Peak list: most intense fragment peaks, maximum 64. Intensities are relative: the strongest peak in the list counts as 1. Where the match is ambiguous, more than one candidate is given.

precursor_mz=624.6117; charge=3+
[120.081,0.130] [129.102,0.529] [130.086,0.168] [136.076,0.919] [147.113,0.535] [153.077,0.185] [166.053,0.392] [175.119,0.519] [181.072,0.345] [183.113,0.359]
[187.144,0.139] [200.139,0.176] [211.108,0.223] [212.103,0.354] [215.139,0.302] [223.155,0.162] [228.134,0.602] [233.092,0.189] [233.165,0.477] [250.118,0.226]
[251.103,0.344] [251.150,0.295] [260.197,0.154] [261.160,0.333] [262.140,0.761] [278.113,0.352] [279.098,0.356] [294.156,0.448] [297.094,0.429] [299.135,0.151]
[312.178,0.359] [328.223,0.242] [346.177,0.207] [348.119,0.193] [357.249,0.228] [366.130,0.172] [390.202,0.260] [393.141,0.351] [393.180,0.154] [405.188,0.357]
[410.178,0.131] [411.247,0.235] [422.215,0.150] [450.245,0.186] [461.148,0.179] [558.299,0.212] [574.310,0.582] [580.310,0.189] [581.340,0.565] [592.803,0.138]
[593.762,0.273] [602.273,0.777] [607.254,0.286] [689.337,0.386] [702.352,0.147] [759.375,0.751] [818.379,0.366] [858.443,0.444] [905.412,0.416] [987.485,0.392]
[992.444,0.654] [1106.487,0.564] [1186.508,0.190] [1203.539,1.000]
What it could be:
1. INYDYPNSSEDYVHR | very high
Precursor error: +0.6 ppm
Explained intensity: 39%
Protein's organism: Homo sapiens
Precursor neutral mass: 1870.813 Da
Assignments: y10 1203.539 | imm(Y) 136.076 | y10(2+) 602.273 | y8 992.444 | b2 228.134 | y4 574.310 | y9 1106.487 | y1 175.119 | y7 905.412 | y5 689.337 | y6 818.379 | y2 312.178 | int. NYD 393.141 | y10-17(2+) 593.762 | y3 411.247 | b2-17 211.108 | y10-17 1186.508 | a2 200.139 | int. PNS 299.135

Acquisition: Sample from Homo sapiens. Conditions of this sample: clinical group: histologically normal; time: adult; material: CD4+ T cells; extract: basic reversed-phase peptide fractionation; method: basic reversed-phase fractionation, LTQ Orbitrap Elite; fraction: 21. Fragmentation was carried out by HCD.